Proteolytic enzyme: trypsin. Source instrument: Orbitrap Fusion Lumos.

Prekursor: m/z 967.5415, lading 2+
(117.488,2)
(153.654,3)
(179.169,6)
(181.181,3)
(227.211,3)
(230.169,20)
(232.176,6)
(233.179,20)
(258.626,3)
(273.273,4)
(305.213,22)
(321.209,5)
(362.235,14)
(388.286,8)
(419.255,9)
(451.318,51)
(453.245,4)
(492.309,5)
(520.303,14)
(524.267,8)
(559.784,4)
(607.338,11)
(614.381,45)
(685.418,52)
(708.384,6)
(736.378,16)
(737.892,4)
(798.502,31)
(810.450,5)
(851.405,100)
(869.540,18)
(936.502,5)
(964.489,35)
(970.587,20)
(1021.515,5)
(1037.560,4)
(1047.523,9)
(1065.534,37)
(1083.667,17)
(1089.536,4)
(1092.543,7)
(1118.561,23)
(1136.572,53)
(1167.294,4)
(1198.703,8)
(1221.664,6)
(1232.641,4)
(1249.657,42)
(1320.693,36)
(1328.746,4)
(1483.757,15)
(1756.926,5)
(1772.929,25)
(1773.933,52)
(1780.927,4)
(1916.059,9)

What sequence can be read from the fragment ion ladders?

Neutral precursor mass: 1933.068 Da, from m/z 967.5415 at charge 2+.

Here is the y series, read from the C-terminus and starting from water plus a proton (19.018):
y1 451.318: +432.300 = K(+304.21)
y2 614.381: +163.063 = Y
y3 685.418: +71.037 = A
y4 798.502: +113.084 = L/I
y5 869.540: +71.038 = A
y6 970.587: +101.047 = T
y7 1083.667: +113.080 = L/I
y8 1198.703: +115.036 = D
Delta mass, final y ion to intact peptide (MH+): 735.37 = a gap, not read here

b ions read from the N-terminal end; the starting point is a proton (1.007):
b1 362.235: +361.228 = G with the terminal +304.21
b2 419.255: +57.020 = G
b3 520.303: +101.048 = T
b4 607.338: +87.035 = S
b5 736.378: +129.040 = E
b6 851.405: +115.027 = D
b7 964.489: +113.084 = L/I
b8 1065.534: +101.045 = T
b9 1136.572: +71.038 = A
b10 1249.657: +113.085 = L/I
b11 1320.693: +71.036 = A
b12 1483.757: +163.064 = Y
From the final b ion to the full peptide (MH+, water subtracted): 432.31 = K(+304.21)

This spectrum was matched to [TMTpro]-GGTSEDITALAYK[TMTpro], which has a computed mass of 1933.065 Da. Note that the steps do not separate L from I.

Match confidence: 99%
Identified fragments:
  851.405 b6
  1136.572 b9
  685.418 y3
  451.318 y1
  614.381 y2
  1249.657 b10
  1065.534 b8
  1320.693 b11
  964.489 b7
  798.502 y4
  1118.561 b9-H2O
  305.213 cleaved tag
  970.587 y6
  869.540 y5
  1083.667 y7
  736.378 b5
  1483.757 b12
  520.303 b3
  362.235 b1
  607.338 b4
  1047.523 b8-H2O
  419.255 b2
  1198.703 y8
  708.384 a5
  1221.664 a10
  492.309 a3